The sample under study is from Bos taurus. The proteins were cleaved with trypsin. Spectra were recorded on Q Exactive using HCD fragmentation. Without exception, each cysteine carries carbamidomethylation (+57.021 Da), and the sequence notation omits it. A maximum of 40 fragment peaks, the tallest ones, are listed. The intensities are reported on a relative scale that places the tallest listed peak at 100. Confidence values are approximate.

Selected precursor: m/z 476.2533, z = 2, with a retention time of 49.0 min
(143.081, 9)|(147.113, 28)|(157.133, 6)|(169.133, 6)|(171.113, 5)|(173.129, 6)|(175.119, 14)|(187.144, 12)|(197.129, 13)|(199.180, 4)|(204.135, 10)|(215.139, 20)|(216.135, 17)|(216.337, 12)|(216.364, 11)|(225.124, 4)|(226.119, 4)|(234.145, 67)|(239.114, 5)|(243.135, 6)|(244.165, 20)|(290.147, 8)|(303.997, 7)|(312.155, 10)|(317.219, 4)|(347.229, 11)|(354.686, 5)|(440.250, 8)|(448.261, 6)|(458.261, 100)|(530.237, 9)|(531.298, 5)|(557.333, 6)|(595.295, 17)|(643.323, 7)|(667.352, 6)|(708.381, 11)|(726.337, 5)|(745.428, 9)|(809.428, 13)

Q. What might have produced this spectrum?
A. AATLM(ox)MLGK
Estimated confidence: 0.90
Also possible: AATLMM(ox)LGK (0.05)

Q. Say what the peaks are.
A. 143.081 (b2) | 147.113 (y1) | 204.135 (y2) | 216.135 (a3) | 226.119 (b3-H2O) | 317.219 (y3) | 440.250 (b5-CH4SO) | 448.261 (y4) | 531.298 (y5-CH4SO) | 595.295 (y5) | 708.381 (y6) | 745.428 (y7-CH4SO) | 809.428 (y7)

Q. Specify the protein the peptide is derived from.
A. DnaJ homolog subfamily C member 7 (DNAJC7, F1N7H0), residues 69 to 77.

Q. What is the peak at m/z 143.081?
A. For m/z 143.081, the assignment is b2: the first 2 residues (AA), charge 1+.

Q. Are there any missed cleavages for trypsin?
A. There are none.

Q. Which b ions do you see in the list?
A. b2.